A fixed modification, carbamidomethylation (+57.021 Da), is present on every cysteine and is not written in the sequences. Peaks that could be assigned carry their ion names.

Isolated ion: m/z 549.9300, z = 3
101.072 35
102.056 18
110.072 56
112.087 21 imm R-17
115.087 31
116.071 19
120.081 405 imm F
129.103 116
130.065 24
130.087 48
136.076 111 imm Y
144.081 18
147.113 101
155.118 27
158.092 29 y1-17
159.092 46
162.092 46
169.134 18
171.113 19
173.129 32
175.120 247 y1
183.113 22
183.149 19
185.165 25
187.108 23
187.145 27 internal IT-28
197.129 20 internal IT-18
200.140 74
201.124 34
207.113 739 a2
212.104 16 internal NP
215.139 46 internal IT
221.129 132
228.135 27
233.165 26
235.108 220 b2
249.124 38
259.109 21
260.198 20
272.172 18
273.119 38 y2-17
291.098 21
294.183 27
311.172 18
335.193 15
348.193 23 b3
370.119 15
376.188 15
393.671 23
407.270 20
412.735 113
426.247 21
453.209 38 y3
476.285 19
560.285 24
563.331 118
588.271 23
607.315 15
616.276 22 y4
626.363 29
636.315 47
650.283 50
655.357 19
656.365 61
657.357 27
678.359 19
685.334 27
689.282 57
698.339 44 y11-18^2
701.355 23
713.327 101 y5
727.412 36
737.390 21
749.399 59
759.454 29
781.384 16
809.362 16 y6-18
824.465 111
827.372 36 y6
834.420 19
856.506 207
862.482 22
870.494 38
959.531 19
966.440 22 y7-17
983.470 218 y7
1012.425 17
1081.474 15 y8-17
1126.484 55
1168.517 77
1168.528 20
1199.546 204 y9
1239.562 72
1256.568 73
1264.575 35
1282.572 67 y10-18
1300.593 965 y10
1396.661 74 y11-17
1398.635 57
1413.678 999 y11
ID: SFITTDRNPYYDR
Estimated probability: 0.99
Could also be: nothing close
Elemental formula: C73H106N20O24
Mass error: -0.4 ppm
Protein: leucine--tRNA ligase (Tb11.02.1210, Q386D9)
Organism: Trypanosoma brucei

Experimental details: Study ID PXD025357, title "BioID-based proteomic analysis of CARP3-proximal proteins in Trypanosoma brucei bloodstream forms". Sample species: Trypanosoma brucei. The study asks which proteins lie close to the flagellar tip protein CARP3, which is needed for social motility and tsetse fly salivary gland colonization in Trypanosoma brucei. The sample: material: cells; time: bloodstream form. Protease for the digest: trypsin. The peptides were measured on Q Exactive. The peak lists were processed by MaxQuant, which moves fragments of known charge to their 1+ m/z.